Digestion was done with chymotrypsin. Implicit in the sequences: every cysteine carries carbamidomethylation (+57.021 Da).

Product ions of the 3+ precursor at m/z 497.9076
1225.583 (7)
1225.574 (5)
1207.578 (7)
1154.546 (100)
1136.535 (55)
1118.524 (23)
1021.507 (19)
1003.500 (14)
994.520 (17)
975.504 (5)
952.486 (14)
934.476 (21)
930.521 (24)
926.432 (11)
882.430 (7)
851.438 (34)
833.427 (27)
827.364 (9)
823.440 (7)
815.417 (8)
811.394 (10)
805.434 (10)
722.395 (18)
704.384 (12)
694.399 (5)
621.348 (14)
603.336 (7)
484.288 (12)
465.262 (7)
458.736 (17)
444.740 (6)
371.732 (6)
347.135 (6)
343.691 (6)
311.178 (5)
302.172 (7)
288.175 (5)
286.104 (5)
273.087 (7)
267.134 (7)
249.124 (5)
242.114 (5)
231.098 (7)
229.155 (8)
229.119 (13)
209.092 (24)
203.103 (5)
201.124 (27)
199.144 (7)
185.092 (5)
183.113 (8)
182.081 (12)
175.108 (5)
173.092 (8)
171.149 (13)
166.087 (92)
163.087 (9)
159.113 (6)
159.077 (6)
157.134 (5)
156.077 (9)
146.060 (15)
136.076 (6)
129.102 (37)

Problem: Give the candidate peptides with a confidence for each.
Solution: EVVRHTETSDATF, probability 99%

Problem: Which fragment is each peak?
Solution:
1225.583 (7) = b11
1225.574 (5) = n/a
1207.578 (7) = b11-H2O
1154.546 (100) = b10
1136.535 (55) = b10-H2O
1118.524 (23) = n/a
1021.507 (19) = b9-H2O
1003.500 (14) = n/a
994.520 (17) = n/a
975.504 (5) = n/a
952.486 (14) = b8
934.476 (21) = b8-H2O
930.521 (24) = n/a
926.432 (11) = n/a
882.430 (7) = n/a
851.438 (34) = b7
833.427 (27) = b7-H2O
827.364 (9) = n/a
823.440 (7) = a7
815.417 (8) = n/a
811.394 (10) = n/a
805.434 (10) = n/a
722.395 (18) = b6
704.384 (12) = b6-H2O
694.399 (5) = a6
621.348 (14) = b5
603.336 (7) = b5-H2O
484.288 (12) = b4
465.262 (7) = n/a
458.736 (17) = n/a
444.740 (6) = n/a
371.732 (6) = n/a
347.135 (6) = n/a
343.691 (6) = n/a
311.178 (5) = b5++
302.172 (7) = b5-H2O++
288.175 (5) = n/a
286.104 (5) = n/a
273.087 (7) = n/a
267.134 (7) = y2
249.124 (5) = y2-H2O
242.114 (5) = n/a
231.098 (7) = TE internal
229.155 (8) = n/a
229.119 (13) = b2
209.092 (24) = n/a
203.103 (5) = TE-CO internal
201.124 (27) = a2
199.144 (7) = VV internal
185.092 (5) = n/a
183.113 (8) = n/a
182.081 (12) = n/a
175.108 (5) = n/a
173.092 (8) = AT internal
171.149 (13) = VV-CO internal
166.087 (92) = y1
163.087 (9) = n/a
159.113 (6) = n/a
159.077 (6) = n/a
157.134 (5) = n/a
156.077 (9) = n/a
146.060 (15) = n/a
136.076 (6) = n/a
129.102 (37) = n/a

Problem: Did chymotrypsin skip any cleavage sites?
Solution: No.

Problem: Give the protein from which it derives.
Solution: Probable 3-hydroxyacyl-CoA dehydrogenase B0272.3 (B0272.3, P41938), residues 177 to 189.

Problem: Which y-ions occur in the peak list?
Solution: y1 and y2.

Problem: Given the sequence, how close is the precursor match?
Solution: Calculated m/z: 497.9073; error: +0.6 ppm.